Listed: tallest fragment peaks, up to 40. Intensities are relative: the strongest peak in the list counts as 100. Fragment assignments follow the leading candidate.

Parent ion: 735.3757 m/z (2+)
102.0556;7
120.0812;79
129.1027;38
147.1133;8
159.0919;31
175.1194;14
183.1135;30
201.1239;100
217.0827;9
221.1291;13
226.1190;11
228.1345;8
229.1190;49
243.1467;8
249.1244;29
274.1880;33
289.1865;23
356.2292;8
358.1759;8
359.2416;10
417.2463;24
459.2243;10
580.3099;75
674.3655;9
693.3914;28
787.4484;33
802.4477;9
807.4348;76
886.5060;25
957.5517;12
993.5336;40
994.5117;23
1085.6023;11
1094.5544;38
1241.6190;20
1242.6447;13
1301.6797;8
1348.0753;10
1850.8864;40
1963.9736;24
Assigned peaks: y1 = 147.1133, y3 = 289.1865, y5 = 417.2463, y6 = 580.3099, y7 = 693.3914, y8 = 807.4348, y10 = 1094.5544, y11 = 1241.6190, b2 = 229.1190, y1-H2O = 129.1027, b3-H2O = 358.1759, b4-H2O = 459.2243, a1 = 102.0556, a2 = 201.1239, int. FT-CO = 221.1291, int. NI = 228.1345, int. FT = 249.1244, Imm-F = 120.0812, Imm-W = 159.0919
Proposed sequence: EVFTWNIYGAAAK
Confidence: 99%
Competing matches: nothing close
Elemental formula: C70H100N16O19
Precursor error: +1.2 ppm
Explained intensity: 64%
Observed mass: 1468.737 Da

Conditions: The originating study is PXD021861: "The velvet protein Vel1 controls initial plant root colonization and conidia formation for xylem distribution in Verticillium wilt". The material is from Verticillium dahliae JR2. Experimental condition: strain: JR2; material: mycelium; medium: potato dextrose medium; time: 72 h growth; extract: GFP-Trap affinity pull-down. Enzyme used for proteolysis: trypsin. Instrument used: Q Exactive HF. Note that fragments of known charge are reported as if singly charged.